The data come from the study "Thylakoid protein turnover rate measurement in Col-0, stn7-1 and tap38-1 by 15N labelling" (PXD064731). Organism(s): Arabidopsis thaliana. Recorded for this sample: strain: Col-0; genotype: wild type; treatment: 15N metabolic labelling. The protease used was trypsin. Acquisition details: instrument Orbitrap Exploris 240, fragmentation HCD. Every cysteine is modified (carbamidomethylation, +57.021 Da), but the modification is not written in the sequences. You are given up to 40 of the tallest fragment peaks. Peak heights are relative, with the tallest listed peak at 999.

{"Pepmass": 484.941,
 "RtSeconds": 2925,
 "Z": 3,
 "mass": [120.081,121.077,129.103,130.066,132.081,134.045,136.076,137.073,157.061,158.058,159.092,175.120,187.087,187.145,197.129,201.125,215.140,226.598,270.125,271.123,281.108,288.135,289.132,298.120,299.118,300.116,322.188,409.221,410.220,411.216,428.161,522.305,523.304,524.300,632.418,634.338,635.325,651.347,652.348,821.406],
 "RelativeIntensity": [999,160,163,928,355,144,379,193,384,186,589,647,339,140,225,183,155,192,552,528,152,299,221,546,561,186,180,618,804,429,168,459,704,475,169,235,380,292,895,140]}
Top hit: KPVPPIWSEIMR, probability 0.90
Modifications: none
Explained intensity: 14%
Order not fixed by the main ion series: K1-I6, S8-M11
Interpreted peaks: immonium W = 159.092 | y1 = 175.120 | y2-17 = 289.132 | b6 = 632.418 | y5 = 635.325 | y6 = 821.406